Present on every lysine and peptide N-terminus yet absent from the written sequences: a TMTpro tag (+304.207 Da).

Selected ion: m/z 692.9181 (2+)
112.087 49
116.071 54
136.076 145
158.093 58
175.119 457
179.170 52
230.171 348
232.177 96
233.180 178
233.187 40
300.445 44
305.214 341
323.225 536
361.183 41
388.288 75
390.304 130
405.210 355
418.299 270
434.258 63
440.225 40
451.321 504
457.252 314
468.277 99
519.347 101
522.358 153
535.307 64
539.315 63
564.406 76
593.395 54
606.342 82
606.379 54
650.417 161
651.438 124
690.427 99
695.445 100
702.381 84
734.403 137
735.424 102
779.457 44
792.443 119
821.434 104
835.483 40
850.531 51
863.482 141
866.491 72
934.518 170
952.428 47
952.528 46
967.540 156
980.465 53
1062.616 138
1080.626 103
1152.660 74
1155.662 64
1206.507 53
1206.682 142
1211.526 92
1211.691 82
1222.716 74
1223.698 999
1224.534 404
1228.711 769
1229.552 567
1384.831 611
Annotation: tag ion 305.214; a1+ 390.304; b1+ 418.299; y1+ 451.321; b2+ 519.347; y2+ 522.358; y3+ 593.395; b3+ 606.379; y4+ 650.417; b4+ 735.424; y5+ 779.457; b5+ 792.443; a6+ 835.483; b6+ 863.482; y6+ 866.491; b7+ 934.518; y7+ 967.540; prec+ 1384.831
Rank 1: LTSEGAAK (near certain)
Modifications: only the fixed ones | Chemical formula: C48[13C]14H107N11[15N]4O19 | Calculated mass: 1383.8219 Da | Explained intensity: 29% | Bond coverage: 7 of 7 | Protein match: Centromere protein V (CENPV, Q7Z7K6) | Location: 127-134 | Species: Homo sapiens | Observed mass: 1383.822 Da | Residues the ladder does not order: none

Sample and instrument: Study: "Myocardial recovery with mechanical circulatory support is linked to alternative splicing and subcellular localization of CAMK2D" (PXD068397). This one is from Homo sapiens. Peptides were generated by digestion with trypsin. Instrument = Q Exactive HF-X. Charge deconvolution was applied to those fragments whose charge was readable.